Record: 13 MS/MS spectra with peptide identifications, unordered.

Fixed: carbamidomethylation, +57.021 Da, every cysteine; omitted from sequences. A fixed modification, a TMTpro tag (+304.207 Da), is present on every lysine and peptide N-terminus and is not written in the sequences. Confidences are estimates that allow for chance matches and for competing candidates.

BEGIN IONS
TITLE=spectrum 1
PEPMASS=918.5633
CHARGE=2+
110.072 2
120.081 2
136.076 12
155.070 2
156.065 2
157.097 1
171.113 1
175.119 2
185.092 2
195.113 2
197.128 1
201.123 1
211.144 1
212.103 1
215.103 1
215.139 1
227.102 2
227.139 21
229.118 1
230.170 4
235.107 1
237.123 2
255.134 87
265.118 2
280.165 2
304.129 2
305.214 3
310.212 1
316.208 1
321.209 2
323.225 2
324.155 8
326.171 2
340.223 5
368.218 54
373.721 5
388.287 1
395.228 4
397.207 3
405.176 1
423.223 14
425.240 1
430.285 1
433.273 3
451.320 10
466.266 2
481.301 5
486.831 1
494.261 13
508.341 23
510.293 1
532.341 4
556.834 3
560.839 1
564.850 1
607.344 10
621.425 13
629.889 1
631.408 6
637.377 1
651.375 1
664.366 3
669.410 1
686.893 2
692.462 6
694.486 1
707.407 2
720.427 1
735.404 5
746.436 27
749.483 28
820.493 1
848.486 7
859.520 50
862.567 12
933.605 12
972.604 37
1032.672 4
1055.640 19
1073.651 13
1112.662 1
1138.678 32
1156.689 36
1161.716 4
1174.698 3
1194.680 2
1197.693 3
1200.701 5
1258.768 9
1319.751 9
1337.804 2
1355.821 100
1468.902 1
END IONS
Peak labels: {"y1": 451.320, "y3": 637.377, "b1": 433.273, "b2": 532.341, "b3": 631.408, "b4": 746.436, "b5": 859.520, "b6": 972.604, "intact tag": 305.214}
Likeliest peptide: QVVDLIRAGEK (95%)
Order taken from the database: R7-A8, G9-E10

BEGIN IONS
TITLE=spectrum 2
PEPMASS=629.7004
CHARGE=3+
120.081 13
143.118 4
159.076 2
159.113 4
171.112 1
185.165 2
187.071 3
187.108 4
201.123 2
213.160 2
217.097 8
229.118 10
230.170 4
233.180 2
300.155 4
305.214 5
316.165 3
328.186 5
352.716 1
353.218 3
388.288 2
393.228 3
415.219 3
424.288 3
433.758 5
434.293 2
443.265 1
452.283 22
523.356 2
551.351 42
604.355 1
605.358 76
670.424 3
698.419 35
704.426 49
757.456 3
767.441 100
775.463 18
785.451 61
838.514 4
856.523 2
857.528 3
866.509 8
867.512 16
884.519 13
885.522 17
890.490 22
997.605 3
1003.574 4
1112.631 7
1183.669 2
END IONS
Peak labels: {"y5": 704.426, "y5^2+": 352.716, "y6": 775.463, "y7": 890.490, "b3": 997.605, "b4": 1112.631, "b5": 1183.669, "intact tag": 305.214}
Likeliest peptide: EMKDAM(+15.99)LRLR (90%)
Order taken from the database: E1-K3, M6-R10

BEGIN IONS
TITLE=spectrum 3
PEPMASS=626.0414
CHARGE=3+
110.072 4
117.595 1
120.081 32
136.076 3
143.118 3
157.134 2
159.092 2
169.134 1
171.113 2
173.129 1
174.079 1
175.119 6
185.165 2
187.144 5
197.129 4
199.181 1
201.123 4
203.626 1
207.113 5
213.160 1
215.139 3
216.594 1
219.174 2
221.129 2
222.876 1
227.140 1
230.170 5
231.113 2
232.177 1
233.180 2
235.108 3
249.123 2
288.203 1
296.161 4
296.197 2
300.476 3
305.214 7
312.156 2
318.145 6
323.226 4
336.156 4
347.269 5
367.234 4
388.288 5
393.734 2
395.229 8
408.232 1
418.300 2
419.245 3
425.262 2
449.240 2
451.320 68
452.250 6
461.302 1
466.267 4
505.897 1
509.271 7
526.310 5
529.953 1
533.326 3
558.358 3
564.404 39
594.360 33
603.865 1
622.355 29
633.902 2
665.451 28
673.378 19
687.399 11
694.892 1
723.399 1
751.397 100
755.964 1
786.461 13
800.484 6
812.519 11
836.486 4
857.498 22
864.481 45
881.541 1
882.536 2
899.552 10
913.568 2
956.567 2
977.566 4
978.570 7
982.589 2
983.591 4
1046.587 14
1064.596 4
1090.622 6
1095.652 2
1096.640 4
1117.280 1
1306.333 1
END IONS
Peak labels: {"y1": 451.320, "y2": 564.404, "y3": 665.451, "y4": 812.519, "y5": 899.552, "b1": 452.250, "b2": 509.271, "b3": 622.355, "b4": 751.397, "b5": 864.481, "b6": 977.566, "b7": 1064.596, "y5-H2O": 881.541, "b3-CH4SO": 558.358, "b4-CH4SO": 687.399, "b5-CH4SO": 800.484, "b6-CH4SO": 913.568, "b7-H2O": 1046.587, "a3": 594.360, "a4": 723.399, "a5": 836.486, "GI-CO internal": 143.118, "GI internal": 171.113, "LS-CO internal": 173.129, "TI-CO internal": 187.144, "TI-H2O internal": 197.129, "LS internal": 201.123, "SF-CO internal": 207.113, "TI internal": 215.139, "FT-CO internal": 221.129, "FT-H2O internal": 231.113, "SF internal": 235.108, "FT internal": 249.123, "SFT-H2O internal": 318.145, "SFT internal": 336.156, "LSFT internal": 449.240, "Imm-F": 120.081, "intact tag": 305.214}
Likeliest peptide: M(+15.99)GIEILSFTIK (99%)
Order taken from the database: none

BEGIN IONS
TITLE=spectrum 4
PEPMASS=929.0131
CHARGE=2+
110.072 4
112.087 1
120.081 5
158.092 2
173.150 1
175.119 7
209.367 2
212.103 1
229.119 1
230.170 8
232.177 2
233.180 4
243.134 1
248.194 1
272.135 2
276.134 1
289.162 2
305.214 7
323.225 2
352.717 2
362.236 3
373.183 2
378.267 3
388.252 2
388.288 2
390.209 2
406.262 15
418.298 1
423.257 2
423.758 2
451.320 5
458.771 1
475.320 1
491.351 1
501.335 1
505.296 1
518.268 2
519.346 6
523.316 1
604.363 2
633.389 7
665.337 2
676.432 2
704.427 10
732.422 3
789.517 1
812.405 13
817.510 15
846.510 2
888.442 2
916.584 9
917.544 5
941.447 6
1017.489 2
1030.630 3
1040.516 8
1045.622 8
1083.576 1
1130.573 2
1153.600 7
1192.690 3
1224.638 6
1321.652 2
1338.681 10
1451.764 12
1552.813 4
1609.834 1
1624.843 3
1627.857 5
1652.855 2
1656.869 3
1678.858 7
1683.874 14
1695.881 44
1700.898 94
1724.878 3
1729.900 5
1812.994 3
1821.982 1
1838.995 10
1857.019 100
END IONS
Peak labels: {"y1": 175.119, "y2": 289.162, "y3": 390.209, "y4": 518.268, "y5": 665.337, "y6": 812.405, "y7": 941.447, "y8": 1040.516, "y9": 1153.600, "y10": 1224.638, "y11": 1338.681, "y12": 1451.764, "b1": 406.262, "b2": 519.346, "b3": 633.389, "b4": 704.427, "b5": 817.510, "b6": 916.584, "b7": 1045.622, "b8": 1192.690, "y1-NH3": 158.092, "y2-NH3": 272.135, "y3-NH3": 373.183, "y11-NH3": 1321.652, "b2-H2O": 501.335, "a1": 378.267, "a2": 491.351, "a4": 676.432, "a5": 789.517, "parent": 1857.019, "Imm-R-NH3": 112.087, "Imm-F": 120.081, "intact tag": 305.214}
Likeliest peptide: TINALVEFFQTNR (99%)
Order taken from the database: none

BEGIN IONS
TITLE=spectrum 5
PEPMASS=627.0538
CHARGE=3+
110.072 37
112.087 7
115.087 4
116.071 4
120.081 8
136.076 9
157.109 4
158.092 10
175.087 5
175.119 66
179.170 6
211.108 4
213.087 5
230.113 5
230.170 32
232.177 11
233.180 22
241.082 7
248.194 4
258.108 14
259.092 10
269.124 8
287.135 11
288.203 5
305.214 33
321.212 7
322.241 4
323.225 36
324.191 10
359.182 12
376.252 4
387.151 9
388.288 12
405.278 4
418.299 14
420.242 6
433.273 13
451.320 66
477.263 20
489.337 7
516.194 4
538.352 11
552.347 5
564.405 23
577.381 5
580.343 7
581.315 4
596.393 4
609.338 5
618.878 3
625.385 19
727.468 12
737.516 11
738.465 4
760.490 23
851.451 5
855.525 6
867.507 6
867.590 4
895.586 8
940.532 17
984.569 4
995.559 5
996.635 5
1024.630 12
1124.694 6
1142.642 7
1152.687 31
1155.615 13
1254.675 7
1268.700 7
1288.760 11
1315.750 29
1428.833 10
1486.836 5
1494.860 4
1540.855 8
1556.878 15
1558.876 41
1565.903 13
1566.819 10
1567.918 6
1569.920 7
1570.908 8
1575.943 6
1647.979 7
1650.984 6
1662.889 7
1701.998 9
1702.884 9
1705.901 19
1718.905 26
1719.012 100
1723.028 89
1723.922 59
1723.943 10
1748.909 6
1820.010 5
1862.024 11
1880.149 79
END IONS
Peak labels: {"y1": 451.320, "y2": 564.405, "y3": 727.468, "y4": 855.525, "y5": 984.569, "y7": 1142.642, "b1": 737.516, "b3": 895.586, "b4": 1024.630, "b5": 1152.687, "b6": 1315.750, "b7": 1428.833, "a3": 867.590, "a4": 996.635, "a5": 1124.694, "Imm-Y": 136.076, "intact tag": 305.214}
Likeliest peptide: KSAEQYIK (99%)
Order taken from the database: S2-A3

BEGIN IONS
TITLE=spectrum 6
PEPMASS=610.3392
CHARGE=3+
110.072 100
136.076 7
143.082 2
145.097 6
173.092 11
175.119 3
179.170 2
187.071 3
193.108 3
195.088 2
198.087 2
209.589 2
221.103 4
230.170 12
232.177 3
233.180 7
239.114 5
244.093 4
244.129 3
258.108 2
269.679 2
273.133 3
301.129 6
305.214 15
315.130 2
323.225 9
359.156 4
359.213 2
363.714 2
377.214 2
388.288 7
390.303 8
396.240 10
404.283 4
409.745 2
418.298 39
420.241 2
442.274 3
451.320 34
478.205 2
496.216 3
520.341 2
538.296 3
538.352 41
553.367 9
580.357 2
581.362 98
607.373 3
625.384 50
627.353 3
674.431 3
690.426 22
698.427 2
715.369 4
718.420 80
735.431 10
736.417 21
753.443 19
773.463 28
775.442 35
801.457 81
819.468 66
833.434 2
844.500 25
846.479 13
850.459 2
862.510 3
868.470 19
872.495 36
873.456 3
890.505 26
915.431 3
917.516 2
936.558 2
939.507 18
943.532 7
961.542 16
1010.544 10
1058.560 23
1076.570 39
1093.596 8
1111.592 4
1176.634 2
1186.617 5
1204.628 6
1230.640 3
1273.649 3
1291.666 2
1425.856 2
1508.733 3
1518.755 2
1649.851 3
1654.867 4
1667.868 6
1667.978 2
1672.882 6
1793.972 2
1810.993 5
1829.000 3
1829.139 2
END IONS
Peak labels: {"y1": 451.320, "y2": 538.352, "y2^2+": 269.679, "y3": 625.384, "y4": 753.443, "y5": 868.470, "y6": 939.507, "y7": 1010.544, "y8": 1111.592, "b1": 418.298, "b2": 581.362, "b3": 718.420, "b4": 819.468, "b5": 890.505, "b6": 961.542, "b7": 1076.570, "b8": 1204.628, "b9": 1291.666, "y2-H2O": 520.341, "y3-H2O": 607.373, "y4-H2O": 735.431, "y4-NH3": 736.417, "y5-H2O": 850.459, "y9-H2O": 1230.640, "b4-H2O": 801.457, "b5-H2O": 872.495, "b6-H2O": 943.532, "b7-H2O": 1058.560, "b8-H2O": 1186.617, "b9-H2O": 1273.649, "a1": 390.303, "a2": 553.367, "a3": 690.426, "a5": 862.510, "a8": 1176.634, "parent": 1829.000, "AA internal": 143.082, "TA-CO internal": 145.097, "TA internal": 173.092, "AD internal": 187.071, "HT-H2O internal": 221.103, "HT internal": 239.114, "DQ internal": 244.093, "TAA internal": 244.129, "AAD internal": 258.108, "YH-CO internal": 273.133, "YH internal": 301.129, "ADQ internal": 315.130, "TAAD internal": 359.156, "Imm-H": 110.072, "Imm-Y": 136.076, "intact tag": 305.214}
Likeliest peptide: LYHTAADQSSK (99%)
Order taken from the database: none

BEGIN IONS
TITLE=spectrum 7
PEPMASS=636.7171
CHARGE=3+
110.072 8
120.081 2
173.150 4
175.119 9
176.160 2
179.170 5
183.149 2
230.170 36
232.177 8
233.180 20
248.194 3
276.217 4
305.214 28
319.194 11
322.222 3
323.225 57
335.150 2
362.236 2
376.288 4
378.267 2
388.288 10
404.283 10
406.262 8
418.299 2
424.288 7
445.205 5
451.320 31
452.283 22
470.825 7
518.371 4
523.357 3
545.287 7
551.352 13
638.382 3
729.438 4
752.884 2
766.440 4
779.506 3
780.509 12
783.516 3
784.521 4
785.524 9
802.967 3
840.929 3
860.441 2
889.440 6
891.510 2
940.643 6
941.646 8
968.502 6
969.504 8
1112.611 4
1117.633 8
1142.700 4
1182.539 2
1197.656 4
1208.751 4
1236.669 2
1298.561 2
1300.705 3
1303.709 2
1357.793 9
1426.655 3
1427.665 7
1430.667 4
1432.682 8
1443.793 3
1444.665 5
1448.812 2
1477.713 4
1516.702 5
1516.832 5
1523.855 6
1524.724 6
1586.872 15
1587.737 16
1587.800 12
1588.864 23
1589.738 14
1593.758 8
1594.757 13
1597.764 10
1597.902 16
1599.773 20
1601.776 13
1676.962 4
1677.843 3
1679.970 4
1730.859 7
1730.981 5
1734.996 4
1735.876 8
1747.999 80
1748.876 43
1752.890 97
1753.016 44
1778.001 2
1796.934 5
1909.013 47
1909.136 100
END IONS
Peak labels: {"y1": 451.320, "y3": 940.643, "y3^2+": 470.825, "y5": 1142.700, "y7": 1357.793, "b1": 452.283, "b2": 551.352, "b3": 638.382, "b4": 766.440, "b6": 968.502, "a1": 424.288, "a2": 523.357, "Imm-F": 120.081, "intact tag": 305.214}
Likeliest peptide: FVSQSDGKK (90%)
Order taken from the database: S5-D6, G7-K8

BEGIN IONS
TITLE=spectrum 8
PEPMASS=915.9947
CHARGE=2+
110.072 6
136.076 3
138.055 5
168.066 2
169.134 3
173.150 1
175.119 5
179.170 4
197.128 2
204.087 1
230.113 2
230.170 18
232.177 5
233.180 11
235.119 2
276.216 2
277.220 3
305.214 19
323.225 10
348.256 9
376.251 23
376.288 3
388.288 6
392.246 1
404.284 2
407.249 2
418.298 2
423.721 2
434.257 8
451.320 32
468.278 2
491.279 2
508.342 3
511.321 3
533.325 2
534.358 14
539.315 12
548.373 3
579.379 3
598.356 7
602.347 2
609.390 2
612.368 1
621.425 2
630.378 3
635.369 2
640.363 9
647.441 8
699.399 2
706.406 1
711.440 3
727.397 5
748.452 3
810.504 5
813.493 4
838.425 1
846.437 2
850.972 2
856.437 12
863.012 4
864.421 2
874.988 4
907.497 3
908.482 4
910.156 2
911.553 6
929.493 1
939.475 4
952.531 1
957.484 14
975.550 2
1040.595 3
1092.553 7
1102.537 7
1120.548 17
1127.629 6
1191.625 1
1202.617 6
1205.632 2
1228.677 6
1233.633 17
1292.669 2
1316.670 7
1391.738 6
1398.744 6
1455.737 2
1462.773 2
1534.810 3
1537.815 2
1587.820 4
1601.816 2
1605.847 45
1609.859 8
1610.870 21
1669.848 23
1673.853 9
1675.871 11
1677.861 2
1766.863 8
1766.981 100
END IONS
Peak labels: {"y1": 451.320, "y2": 598.356, "y3": 711.440, "y5": 975.550, "y7": 1191.625, "y8": 1292.669, "y9": 1455.737, "b1": 376.251, "b2": 539.315, "b3": 640.363, "b4": 727.397, "b5": 856.437, "b6": 957.484, "b7": 1120.548, "b8": 1233.633, "y2-CH4SO": 534.358, "y3-CH4SO": 647.441, "y4-CH4SO": 810.504, "y5-CH4SO": 911.553, "y6-CH4SO": 1040.595, "y7-CH4SO": 1127.629, "y8-CH4SO": 1228.677, "y9-CH4SO": 1391.738, "b5-H2O": 838.425, "b6-H2O": 939.475, "b7-H2O": 1102.537, "b9-CH4SO": 1316.670, "a1": 348.256, "a2": 511.321, "a3": 612.368, "a4": 699.399, "a6": 929.493, "a7": 1092.553, "a8": 1205.632, "Imm-Y": 136.076, "intact tag": 305.214}
Likeliest peptide: AYTSETYLM(+15.99)K (99%)
Order taken from the database: none

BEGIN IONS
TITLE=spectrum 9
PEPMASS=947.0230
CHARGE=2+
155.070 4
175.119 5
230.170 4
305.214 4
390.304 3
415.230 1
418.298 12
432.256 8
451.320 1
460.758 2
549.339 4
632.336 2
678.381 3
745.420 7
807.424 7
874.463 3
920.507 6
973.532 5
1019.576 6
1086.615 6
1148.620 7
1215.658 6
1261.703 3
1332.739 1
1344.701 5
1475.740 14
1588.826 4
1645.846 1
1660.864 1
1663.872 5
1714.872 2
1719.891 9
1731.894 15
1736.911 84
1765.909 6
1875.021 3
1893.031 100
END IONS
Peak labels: {"y1": 175.119, "y4": 432.256, "y6": 632.336, "y7": 745.420, "y8": 874.463, "y9": 973.532, "y10": 1086.615, "y11": 1215.658, "y12": 1344.701, "y13": 1475.740, "b1": 418.298, "b2": 549.339, "b3": 678.381, "b4": 807.424, "b5": 920.507, "b6": 1019.576, "b7": 1148.620, "b8": 1261.703, "b9": 1332.739, "y4-NH3": 415.230, "a1": 390.304, "parent": 1893.031, "intact tag": 305.214}
Likeliest peptide: LMEEIVELAESGIR (99%)
Order taken from the database: S11-I13

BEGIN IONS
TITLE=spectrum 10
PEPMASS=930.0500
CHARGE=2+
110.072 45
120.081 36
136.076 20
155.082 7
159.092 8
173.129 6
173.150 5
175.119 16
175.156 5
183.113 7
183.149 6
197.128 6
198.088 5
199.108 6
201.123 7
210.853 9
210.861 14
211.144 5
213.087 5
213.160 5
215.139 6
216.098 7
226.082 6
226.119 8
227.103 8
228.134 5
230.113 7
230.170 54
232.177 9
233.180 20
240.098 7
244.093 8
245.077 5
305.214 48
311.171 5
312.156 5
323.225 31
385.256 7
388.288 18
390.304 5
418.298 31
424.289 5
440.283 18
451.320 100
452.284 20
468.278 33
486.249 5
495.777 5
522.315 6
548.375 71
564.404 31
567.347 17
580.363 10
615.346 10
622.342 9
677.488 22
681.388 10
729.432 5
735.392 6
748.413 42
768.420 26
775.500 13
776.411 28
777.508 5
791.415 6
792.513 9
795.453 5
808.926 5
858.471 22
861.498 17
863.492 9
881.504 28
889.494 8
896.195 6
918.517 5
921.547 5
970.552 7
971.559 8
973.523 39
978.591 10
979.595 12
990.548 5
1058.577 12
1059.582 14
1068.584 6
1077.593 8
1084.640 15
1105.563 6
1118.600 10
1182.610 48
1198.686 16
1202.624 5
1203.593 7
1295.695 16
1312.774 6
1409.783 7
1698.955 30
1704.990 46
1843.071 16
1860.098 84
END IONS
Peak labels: {"y1": 451.320, "y2": 564.404, "y3": 677.488, "y4": 792.513, "y5": 978.591, "b1": 468.278, "b2": 567.347, "b3": 681.388, "b4": 768.420, "b5": 881.504, "b7": 1182.610, "b8": 1295.695, "b5-H2O": 863.492, "a1": 440.283, "Imm-Y": 136.076, "Imm-W": 159.092, "intact tag": 305.214, "y5 13C": 979.595}
Likeliest peptide: YVNSIWDLLK (99%)
Order taken from the database: none

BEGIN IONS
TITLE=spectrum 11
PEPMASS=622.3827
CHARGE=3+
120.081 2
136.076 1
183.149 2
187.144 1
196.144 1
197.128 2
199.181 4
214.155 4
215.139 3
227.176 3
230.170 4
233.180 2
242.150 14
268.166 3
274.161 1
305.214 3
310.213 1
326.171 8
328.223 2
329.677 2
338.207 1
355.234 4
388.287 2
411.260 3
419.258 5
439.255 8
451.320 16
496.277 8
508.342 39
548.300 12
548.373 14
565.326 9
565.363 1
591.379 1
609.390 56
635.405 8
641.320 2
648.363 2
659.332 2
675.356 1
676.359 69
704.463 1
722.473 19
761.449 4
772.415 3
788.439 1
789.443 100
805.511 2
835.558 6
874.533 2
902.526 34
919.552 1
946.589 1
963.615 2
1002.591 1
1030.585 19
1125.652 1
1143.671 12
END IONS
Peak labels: {"y1": 451.320, "y2": 508.342, "y3": 609.390, "y4": 722.473, "y5": 835.558, "y6": 963.615, "b1": 419.258, "b2": 548.300, "b3": 676.359, "b4": 789.443, "b5": 902.526, "b6": 1030.585, "b7": 1143.671, "y3-H2O": 591.379, "y4-H2O": 704.463, "y6-NH3": 946.589, "b3-NH3": 659.332, "b4-NH3": 772.415, "b7-H2O": 1125.652, "a3": 648.363, "a4": 761.449, "a5": 874.533, "a6": 1002.591, "IT-CO internal": 187.144, "IT-H2O internal": 197.128, "LL-CO internal": 199.181, "QL-CO internal": 214.155, "IT internal": 215.139, "LL internal": 227.176, "QL internal": 242.150, "LIT-H2O internal": 310.213, "LIT internal": 328.223, "QLL internal": 355.234, "intact tag": 305.214}
Likeliest peptide: NEQLLQLITGK (99%)
Order taken from the database: none

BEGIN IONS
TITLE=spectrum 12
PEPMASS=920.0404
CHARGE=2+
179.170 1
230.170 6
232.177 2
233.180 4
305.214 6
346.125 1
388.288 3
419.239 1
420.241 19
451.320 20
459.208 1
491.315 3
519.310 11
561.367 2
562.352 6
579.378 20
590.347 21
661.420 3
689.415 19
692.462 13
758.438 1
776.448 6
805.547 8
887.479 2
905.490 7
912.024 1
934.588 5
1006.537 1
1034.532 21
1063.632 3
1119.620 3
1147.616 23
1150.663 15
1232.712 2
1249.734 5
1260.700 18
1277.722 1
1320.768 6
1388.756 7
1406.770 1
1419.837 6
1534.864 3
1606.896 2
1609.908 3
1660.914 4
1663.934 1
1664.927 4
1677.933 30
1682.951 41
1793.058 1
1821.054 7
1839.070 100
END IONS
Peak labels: {"y1": 451.320, "y2": 579.378, "y3": 692.462, "y4": 805.547, "y5": 934.588, "y6": 1063.632, "y7": 1150.663, "y8": 1249.734, "y9": 1320.768, "y10": 1419.837, "b1": 420.241, "b2": 519.310, "b3": 590.347, "b4": 689.415, "b5": 776.448, "b6": 905.490, "b7": 1034.532, "b8": 1147.616, "b9": 1260.700, "b10": 1388.756, "y2-H2O": 561.367, "y8-NH3": 1232.712, "b5-H2O": 758.438, "b6-H2O": 887.479, "a2": 491.315, "a3": 562.352, "a4": 661.420, "a7": 1006.537, "a8": 1119.620, "parent": 1839.070, "SEE internal": 346.125, "SEEL internal": 459.208, "intact tag": 305.214}
Likeliest peptide: DVAVSEELIQK (99%)
Order taken from the database: none

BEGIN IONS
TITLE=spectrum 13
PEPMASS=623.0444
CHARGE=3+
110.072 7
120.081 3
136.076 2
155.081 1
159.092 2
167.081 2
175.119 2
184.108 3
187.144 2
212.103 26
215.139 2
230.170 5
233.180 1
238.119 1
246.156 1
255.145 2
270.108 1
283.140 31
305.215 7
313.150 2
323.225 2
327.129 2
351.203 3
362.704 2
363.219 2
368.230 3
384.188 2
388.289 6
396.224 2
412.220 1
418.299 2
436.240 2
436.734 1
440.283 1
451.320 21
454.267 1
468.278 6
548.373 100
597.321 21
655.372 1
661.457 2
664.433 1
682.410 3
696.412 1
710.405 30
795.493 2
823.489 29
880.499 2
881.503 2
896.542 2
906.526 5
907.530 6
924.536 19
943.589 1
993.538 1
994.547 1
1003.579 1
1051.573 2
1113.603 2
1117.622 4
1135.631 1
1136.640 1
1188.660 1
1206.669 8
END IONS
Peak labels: {"y1": 451.320, "y2": 548.373, "y3": 661.457, "y6": 943.589, "b1": 468.278, "b2": 597.321, "b3": 710.405, "b4": 823.489, "b5": 924.536, "b7": 1135.631, "b8": 1206.669, "b5-H2O": 906.526, "b6-H2O": 1003.579, "b7-H2O": 1117.622, "b8-H2O": 1188.660, "a1": 440.283, "a3": 682.410, "a4": 795.493, "a5": 896.542, "PN-CO internal": 184.108, "LT-CO internal": 187.144, "PN internal": 212.103, "LT internal": 215.139, "PNA internal": 283.140, "TPN internal": 313.150, "TPNA internal": 384.188, "PNAI internal": 396.224, "Imm-Y": 136.076, "intact tag": 305.215, "b7 13C": 1136.640}
Likeliest peptide: YEILTPNAIPK (99%)
Order taken from the database: P6-N7

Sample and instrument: The sample was obtained from Python bivittatus. enzyme=trypsin. MS/MS acquired on Q Exactive HF-X. Fragments with a clear isotope pattern were recalculated as singly charged ions.